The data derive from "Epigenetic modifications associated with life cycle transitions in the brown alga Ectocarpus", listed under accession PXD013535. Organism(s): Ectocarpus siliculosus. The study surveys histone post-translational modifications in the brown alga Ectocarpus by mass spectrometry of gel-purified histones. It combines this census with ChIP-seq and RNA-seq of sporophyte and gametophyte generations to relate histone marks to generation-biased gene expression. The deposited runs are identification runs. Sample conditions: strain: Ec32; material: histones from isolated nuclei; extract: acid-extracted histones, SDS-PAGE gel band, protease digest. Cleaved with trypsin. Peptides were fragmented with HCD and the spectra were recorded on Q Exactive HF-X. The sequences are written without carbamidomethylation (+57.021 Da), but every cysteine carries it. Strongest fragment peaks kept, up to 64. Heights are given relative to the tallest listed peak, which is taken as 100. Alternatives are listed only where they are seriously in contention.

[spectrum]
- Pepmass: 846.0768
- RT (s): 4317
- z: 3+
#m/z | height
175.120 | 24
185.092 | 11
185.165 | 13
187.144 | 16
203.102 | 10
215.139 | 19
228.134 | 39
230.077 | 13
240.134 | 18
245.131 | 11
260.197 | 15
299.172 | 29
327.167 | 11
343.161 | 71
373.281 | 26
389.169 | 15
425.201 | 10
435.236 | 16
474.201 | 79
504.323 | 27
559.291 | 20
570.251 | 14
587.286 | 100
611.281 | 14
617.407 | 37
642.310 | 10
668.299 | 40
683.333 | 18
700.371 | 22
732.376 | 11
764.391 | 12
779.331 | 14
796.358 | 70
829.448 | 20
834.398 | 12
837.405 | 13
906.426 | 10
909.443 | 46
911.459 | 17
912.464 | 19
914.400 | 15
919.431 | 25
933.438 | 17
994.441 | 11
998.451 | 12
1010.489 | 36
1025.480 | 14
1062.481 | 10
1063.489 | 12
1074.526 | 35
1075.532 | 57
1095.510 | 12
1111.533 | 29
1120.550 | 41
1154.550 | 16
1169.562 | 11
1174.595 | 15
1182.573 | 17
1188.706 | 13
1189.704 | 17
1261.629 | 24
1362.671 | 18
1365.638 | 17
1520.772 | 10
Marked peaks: 175.120 y1; 668.299 y5; 796.358 y6; 909.443 y7; 1010.489 y8; 1111.533 y9; 1182.573 y10; 215.139 b2; 1120.550 b10; 642.310 b11 2+; 779.331 y6-NH3; 187.144 a2
Best match: LTFTEKDGIDYAATTIQSNYER, probability 0.90
PTMs: none
Calculated mass: 2535.2129 Da
Cleavages seen: 10 of 21
Protein's organism: Ectocarpus siliculosus
Observed mass: 2535.209 Da
Stretches of unproven order: L1-T2, F3-D10, S18-E21